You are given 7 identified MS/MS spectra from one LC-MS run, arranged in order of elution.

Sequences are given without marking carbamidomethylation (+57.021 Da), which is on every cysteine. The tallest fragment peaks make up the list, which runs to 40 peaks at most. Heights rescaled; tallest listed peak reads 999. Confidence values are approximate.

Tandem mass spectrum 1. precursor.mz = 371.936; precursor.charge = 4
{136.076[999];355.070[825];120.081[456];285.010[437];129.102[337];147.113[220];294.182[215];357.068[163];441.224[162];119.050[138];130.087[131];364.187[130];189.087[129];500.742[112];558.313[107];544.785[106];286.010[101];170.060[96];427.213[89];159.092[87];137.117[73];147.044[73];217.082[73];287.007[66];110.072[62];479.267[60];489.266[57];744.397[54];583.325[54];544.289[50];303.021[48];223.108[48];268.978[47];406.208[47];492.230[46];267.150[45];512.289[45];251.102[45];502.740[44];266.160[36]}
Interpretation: YSEQHKEAAFFK [very strong, 99%]
Explained intensity: 53% | Backbone bonds with an ion: 7 of 11 | Taxon: Homo sapiens
Matched peaks: Imm-H = 110.072, Imm-F = 120.081, y1-H2O = 129.102, y1-NH3 = 130.087, Imm-Y = 136.076, y1 = 147.113, internal-SE-CO = 189.087, internal-SE = 217.082, a2 = 223.108, b2 = 251.102, internal-HK = 266.160, y2 = 294.182, y11+++ = 441.224, y8++ = 489.266, y4 = 512.289, y9-H2O++ = 544.289, y9-NH3++ = 544.785, y5 = 583.325

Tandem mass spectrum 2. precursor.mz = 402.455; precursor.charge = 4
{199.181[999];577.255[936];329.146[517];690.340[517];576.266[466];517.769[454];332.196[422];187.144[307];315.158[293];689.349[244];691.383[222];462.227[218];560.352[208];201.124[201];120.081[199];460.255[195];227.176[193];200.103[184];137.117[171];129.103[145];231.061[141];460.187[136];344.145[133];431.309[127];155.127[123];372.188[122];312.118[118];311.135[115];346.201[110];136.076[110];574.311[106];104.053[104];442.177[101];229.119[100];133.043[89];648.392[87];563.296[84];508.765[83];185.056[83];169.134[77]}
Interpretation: QAEMLDDLMEKRK [very strong, 99%]
Explained intensity: 31% | Backbone bonds with an ion: 8 of 12 | Taxon: Homo sapiens
Matched peaks: Imm-M = 104.053, y1-H2O = 129.103, b2 = 200.103, b3-H2O = 311.135, b3-NH3 = 312.118, b3 = 329.146, internal-LDD = 344.145, y5++ = 346.201, y3 = 431.309, b4-H2O = 442.177, b4 = 460.187, y7++ = 460.255, y8-H2O++ = 508.765, y8++ = 517.769, y4 = 560.352, y9++ = 574.311

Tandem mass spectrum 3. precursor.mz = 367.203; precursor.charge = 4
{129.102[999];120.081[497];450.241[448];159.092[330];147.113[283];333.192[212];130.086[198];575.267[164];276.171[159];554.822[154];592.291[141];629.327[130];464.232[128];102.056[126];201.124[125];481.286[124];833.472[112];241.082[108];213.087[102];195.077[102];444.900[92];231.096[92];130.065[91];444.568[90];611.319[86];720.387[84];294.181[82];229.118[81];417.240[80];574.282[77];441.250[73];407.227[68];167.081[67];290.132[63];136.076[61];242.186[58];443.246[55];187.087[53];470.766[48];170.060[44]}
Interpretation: VEEFKLKQMWK [very strong, 99%]
Explained intensity: 68% | Backbone bonds with an ion: 9 of 10 | Taxon: Homo sapiens
Matched peaks: Imm-E = 102.056, Imm-F = 120.081, y1-H2O = 129.102, y1-NH3 = 130.086, y1 = 147.113, Imm-W = 159.092, a2 = 201.124, b2 = 229.118, internal-KL = 242.186, internal-FK = 276.171, y2 = 333.192, y6++ = 417.240, y3 = 464.232, y7++ = 481.286, y8++ = 554.822, y4-H2O = 574.282, y4-NH3 = 575.267, y4 = 592.291, y5 = 720.387, y6 = 833.472

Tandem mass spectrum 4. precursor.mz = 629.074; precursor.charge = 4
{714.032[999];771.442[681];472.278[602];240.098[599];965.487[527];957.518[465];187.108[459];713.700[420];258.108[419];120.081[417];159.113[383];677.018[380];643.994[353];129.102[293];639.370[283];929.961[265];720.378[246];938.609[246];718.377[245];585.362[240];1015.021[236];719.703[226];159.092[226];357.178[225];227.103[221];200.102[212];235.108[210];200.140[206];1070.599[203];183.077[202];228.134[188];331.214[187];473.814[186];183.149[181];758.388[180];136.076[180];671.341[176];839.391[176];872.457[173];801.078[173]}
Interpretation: (+42.01)-ASGVQVADEVCRIFYDMKVRK [strong, 90%]
Explained intensity: 37% | Backbone bonds with an ion: 7 of 20 | Taxon: Homo sapiens
Matched peaks: Imm-F = 120.081, y1-H2O = 129.102, Imm-Y = 136.076, b2-H2O = 183.077, b3-H2O = 240.098, b3 = 258.108, y5++ = 331.214, b4 = 357.178, y15+++ = 643.994, y16+++ = 677.018, y17+++ = 719.703, y13++ = 872.457, y14++ = 929.961, y15++ = 965.487, y16++ = 1015.021

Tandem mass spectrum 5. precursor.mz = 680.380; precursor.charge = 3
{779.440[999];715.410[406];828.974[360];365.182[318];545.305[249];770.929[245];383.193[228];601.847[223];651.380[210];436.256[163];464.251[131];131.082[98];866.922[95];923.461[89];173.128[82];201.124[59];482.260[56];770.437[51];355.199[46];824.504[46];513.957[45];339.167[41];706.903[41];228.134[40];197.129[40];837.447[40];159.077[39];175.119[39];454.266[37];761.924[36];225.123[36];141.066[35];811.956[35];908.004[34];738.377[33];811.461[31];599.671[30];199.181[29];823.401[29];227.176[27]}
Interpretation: (-17.03)-QLGTVQQVISERVTQLTR [very strong, 99%]
Explained intensity: 86% | Backbone bonds with an ion: 8 of 17 | Taxon: Homo sapiens
Matched peaks: internal-GT-CO = 131.082, internal-GT-H2O = 141.066, internal-GT = 159.077, internal-TV-CO = 173.128, y1 = 175.119, a2 = 197.129, internal-TV = 201.124, b2 = 225.123, internal-VQ = 228.134, a4 = 355.199, b4-H2O = 365.182, b4 = 383.193, a5 = 454.266, b5-H2O = 464.251, b5 = 482.260, y9++ = 545.305, y10++ = 601.847, y11++ = 651.380, y12-NH3++ = 706.903, y12++ = 715.410, b7 = 738.377, y13-H2O++ = 770.437, y13-NH3++ = 770.929, y13++ = 779.440, y14++ = 828.974, b8 = 837.447, y16++ = 908.004

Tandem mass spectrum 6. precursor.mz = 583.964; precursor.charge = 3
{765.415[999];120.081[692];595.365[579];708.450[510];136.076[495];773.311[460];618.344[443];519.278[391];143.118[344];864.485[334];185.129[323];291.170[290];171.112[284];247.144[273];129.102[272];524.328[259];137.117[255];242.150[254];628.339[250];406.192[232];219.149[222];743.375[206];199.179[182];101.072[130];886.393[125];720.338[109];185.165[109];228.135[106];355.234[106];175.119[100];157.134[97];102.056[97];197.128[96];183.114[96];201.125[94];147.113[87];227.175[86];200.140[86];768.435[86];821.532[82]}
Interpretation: CTEGPIDLVFVIDGSK [very strong, 99%]
Explained intensity: 43% | Backbone bonds with an ion: 8 of 15 | Taxon: Homo sapiens
Matched peaks: Imm-E = 102.056, Imm-F = 120.081, y1-H2O = 129.102, y1 = 147.113, y3 = 291.170, y4 = 406.192, y5 = 519.278, y6 = 618.344, y7 = 765.415, b7 = 773.311, y8 = 864.485, b8 = 886.393

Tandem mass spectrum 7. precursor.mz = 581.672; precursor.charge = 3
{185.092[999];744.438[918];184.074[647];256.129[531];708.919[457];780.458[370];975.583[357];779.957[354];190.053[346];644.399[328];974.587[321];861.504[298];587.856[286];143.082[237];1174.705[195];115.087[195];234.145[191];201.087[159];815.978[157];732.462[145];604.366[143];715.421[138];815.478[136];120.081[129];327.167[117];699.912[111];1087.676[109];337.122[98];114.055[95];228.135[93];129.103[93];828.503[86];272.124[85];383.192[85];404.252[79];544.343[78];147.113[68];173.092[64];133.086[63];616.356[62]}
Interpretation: (+42.01)-AAAAELSLLEKSLGLSK [very strong, 99%]
Explained intensity: 82% | Backbone bonds with an ion: 14 of 16 | Taxon: Homo sapiens
Matched peaks: b1 = 114.055, internal-AA-CO = 115.087, y1-H2O = 129.103, internal-AA = 143.082, y1 = 147.113, internal-AE-CO = 173.092, b2 = 185.092, internal-AE = 201.087, a3 = 228.135, y2 = 234.145, b3 = 256.129, internal-AAE = 272.124, b4 = 327.167, y4 = 404.252, y10++ = 544.343, y11++ = 587.856, y6 = 604.366, y12++ = 644.399, y13-H2O++ = 699.912, y13++ = 708.919, y7 = 732.462, y14++ = 744.438, y15++ = 779.957, y15++ M+1 = 780.458, y16++ = 815.478, y16++ M+1 = 815.978, y8 = 861.504, y9 = 974.587, y9 M+1 = 975.583, y10 = 1087.676, y11 = 1174.705

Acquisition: The material is from Homo sapiens. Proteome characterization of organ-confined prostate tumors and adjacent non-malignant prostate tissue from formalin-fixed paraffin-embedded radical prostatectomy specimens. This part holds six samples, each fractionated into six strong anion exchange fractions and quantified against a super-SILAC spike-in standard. Conditions of this sample: material: prostate tissue, FFPE radical prostatectomy; extract: whole cell protein extract, FASP digest; method: super-SILAC spike-in, SAX fractionation, Q Exactive. Proteolytic enzyme: trypsin. The experiment used HCD for fragmentation.